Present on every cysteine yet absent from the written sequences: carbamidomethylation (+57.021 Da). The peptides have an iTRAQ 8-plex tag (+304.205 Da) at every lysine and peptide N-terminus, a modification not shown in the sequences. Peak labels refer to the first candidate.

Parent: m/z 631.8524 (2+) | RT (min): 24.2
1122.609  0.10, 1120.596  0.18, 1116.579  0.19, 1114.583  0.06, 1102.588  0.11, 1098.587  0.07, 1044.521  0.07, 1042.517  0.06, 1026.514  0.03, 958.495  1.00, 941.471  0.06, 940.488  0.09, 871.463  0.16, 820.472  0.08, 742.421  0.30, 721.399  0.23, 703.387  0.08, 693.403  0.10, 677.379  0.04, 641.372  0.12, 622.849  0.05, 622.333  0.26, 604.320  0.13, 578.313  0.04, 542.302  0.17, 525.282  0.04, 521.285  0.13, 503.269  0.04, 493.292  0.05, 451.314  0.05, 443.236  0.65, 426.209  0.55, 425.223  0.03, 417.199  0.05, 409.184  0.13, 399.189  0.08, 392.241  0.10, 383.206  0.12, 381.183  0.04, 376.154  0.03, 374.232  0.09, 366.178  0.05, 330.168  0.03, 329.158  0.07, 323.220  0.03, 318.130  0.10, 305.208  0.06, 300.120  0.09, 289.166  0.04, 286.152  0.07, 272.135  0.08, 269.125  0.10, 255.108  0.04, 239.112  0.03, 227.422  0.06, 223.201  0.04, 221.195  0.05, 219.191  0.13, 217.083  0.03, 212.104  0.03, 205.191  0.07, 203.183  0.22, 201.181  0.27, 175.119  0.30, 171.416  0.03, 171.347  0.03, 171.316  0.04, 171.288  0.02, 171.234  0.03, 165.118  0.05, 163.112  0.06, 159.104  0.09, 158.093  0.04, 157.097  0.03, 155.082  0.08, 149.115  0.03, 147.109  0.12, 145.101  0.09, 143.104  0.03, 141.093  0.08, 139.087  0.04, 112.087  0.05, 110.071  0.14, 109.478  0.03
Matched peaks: {"175.119": "y1", "289.166": "y2", "443.236": "y4", "542.302": "y5", "641.372": "y6", "742.421": "y7", "871.463": "y8", "392.241": "b1", "521.285": "b2", "622.333": "b3", "721.399": "b4", "820.472": "b5", "158.093": "y1-NH3", "272.135": "y2-NH3", "329.158": "y3-NH3", "425.223": "y4-H2O", "426.209": "y4-NH3", "525.282": "y5-NH3", "604.320": "b3-H2O", "703.387": "b4-H2O", "493.292": "a2", "693.403": "a4", "622.849": "prec-H2O 2+", "155.082": "int PG", "269.125": "int PGN", "330.168": "int ETV", "112.087": "immonium R-NH3"}
Candidate: SETVVPGNR (confidence 99%)
Mods: only the fixed ones
Precursor mass error: -2.4 ppm
Bonds covered: 7 of 8
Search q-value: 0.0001
Protein match: PHD finger protein 1 (PHF1, A0A8C2Y2I0)
Residues: 139-147
Protein's organism: Capra hircus
Order not shown by the fragments: P6-G7

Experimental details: organism=Capra hircus. Sample conditions: strain: Anhui white goat; material: ovary; itraq mix: prepubertal and pubertal ovaries. Digestion protease: trypsin. Acquisition was done on Q Exactive HF.